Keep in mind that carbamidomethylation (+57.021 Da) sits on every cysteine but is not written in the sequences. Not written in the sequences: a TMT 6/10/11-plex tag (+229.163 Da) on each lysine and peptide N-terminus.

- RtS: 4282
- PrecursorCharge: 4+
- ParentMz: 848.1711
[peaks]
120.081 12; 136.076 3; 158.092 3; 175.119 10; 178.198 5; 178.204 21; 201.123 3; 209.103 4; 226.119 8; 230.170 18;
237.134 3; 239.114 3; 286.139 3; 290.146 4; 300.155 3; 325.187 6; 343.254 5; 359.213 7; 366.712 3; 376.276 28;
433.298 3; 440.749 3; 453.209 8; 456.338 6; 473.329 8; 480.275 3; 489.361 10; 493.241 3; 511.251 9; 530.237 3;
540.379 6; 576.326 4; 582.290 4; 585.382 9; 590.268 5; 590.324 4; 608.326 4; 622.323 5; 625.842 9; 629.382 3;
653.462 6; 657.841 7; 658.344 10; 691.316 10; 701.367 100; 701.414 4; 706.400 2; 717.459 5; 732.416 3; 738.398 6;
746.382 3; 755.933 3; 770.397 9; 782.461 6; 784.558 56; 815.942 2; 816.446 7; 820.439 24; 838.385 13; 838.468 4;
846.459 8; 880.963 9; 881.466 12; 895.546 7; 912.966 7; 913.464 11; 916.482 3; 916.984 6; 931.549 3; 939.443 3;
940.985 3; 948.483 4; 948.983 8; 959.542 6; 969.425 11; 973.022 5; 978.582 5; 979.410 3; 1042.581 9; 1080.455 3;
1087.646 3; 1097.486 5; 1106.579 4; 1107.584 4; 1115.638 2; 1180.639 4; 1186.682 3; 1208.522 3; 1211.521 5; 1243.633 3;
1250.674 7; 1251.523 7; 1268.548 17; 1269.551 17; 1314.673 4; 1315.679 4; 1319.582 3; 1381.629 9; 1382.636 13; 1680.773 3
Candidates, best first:
1. LLEM(ox)NLM(ox)HAPQVADAILGNQMFTHYDR, probability 0.99
Elemental formula: C145[13C]4H234N39[15N]O44S3; Calculated monoisotopic mass: 3388.6569 Da; Precursor error: -0.5 ppm; Share of listed intensity explained: 45%; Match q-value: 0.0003; Measured neutral mass: 3388.655 Da
Annotation:
230.170  whole tag
1269.551  y10 isotope
1268.548  y10
1382.636  y11 isotope
838.385  y6
120.081  imm. F
969.425  y7
913.464  b14++ isotope
175.119  y1
691.316  y5
658.344  b9++ isotope
511.251  int. PQVAD
770.397  b11++
1381.629  y11
1042.581  b7-CH4SO
585.382  b3
453.209  y3
948.983  b15++ isotope
846.459  b5
657.841  b9++
1251.523  y10-NH3
1250.674  b9-CH4SO
895.546  b6-CH4SO
912.966  b14++
959.542  b6
782.461  b5-CH4SO
456.338  b2
325.187  int. PQV
590.268  y4
622.323  b8++
343.254  b1
1097.486  y8
1211.521  y9
948.483  b15++
1315.679  b9 isotope
1107.584  b7 isotope
582.290  int. PQVADA
1314.673  b9
290.146  y2
1106.579  b7
136.076  imm. Y
1080.455  y8-NH3
286.139  int. VAD
732.416  b4
1243.633  b8
1680.773  y14
931.549  a6
158.092  y1-NH3
300.155  int. DAI

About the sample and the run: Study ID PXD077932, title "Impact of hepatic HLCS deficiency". Sampled organism(s): Mus musculus. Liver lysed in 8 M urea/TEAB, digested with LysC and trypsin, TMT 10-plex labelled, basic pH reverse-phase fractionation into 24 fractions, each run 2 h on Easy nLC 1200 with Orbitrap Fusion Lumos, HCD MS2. Proteins were digested with trypsin. How were the spectra acquired? On Orbitrap Fusion Lumos, using HCD.